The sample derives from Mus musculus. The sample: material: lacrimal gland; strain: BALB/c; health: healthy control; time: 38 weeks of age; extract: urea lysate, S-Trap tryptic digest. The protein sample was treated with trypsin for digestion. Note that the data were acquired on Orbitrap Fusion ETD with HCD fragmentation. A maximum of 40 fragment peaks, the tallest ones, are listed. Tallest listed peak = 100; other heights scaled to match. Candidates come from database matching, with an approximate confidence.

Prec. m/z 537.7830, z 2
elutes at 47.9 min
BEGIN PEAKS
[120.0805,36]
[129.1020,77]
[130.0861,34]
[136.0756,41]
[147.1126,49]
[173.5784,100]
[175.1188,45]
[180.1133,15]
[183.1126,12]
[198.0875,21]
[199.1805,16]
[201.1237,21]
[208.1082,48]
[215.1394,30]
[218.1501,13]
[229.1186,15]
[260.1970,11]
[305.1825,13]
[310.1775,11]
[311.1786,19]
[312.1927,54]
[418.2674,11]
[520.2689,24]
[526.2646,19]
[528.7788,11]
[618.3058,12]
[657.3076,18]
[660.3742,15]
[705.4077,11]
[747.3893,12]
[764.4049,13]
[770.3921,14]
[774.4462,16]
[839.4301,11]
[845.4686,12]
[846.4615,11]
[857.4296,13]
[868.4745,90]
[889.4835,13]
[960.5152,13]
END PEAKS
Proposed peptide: QS(-18.01)LSQMLSAK (prob. 80%); else QSLS(-18.01)QMLSAK (prob. 5%)
Protein: Coatomer subunit beta (Copb1, Q9JIF7)
Fragment matches (best match):
129.1020,y1-H2O
130.0861,y1-NH3
147.1126,y1
198.0875,b2
201.1237,y2-NH3
218.1501,y2
305.1825,y3
418.2674,y4
526.2646,b5
528.7788,prec-H2O²⁺
657.3076,b6
764.4049,y7
770.3921,b7
857.4296,b8